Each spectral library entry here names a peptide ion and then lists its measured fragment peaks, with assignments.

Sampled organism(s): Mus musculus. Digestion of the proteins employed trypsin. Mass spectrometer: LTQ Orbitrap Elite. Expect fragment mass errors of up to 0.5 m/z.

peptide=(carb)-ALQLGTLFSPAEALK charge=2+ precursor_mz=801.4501
331.44 (130) y3+
627.62 (162) b6+
628.58 (341) y6+
656.22 (121)
665.28 (108)
681.05 (126)
691.05 (131)
715.60 (879) y7+
722.63 (627) b7-H2O+
740.59 (272) b7+
744.75 (210) y14++
745.45 (123)
756.59 (178)
774.09 (213)
783.97 (174)
825.61 (123)
852.77 (138)
862.68 (999) y8+
883.83 (82)
887.72 (915) b8+
974.76 (159) b9+
1342.87 (122) b13+
1454.95 (179)
1502.88 (183)
Probability correct: 90%